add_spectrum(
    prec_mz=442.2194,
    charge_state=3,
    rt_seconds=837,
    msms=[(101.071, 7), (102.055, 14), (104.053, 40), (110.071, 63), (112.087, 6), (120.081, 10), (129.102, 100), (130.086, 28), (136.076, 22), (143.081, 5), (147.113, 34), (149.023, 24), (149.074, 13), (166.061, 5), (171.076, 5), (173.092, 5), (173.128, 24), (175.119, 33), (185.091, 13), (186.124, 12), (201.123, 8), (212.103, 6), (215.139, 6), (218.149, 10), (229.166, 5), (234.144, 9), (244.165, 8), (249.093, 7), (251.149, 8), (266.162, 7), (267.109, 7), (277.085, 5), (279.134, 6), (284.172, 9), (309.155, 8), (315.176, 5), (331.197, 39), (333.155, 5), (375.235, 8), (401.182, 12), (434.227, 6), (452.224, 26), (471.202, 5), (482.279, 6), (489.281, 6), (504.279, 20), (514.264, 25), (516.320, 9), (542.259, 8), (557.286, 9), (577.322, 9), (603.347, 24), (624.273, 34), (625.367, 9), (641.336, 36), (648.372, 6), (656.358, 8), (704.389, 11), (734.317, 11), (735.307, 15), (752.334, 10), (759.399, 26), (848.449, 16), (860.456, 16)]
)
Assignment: M(ox)ESLGSTSGKPSK - 99%
PTMs: oxidation on M1
Elemental formula: C53H93N15O22S
Calculated mass: 1323.6340 Da
Precursor error: +1.8 ppm
Share of listed intensity explained: 34%
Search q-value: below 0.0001
Taxon: Schistosoma mansoni
Observed mass: 1323.636 Da
Fragment ions: 129.102 = y1-H2O, 104.053 = imm M, 331.197 = y3, 147.113 = y1, 130.086 = y1-NH3, 603.347 = y6, 848.449 = y9, 102.055 = imm E, 704.389 = y7, 516.320 = y5, 234.144 = y2, 249.093 = a2, 277.085 = b2

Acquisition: The sample was obtained from Schistosoma mansoni. Recorded for this sample: material: male head; time: adult, 45 days after mouse infection; sex: male. Digestion protease: trypsin.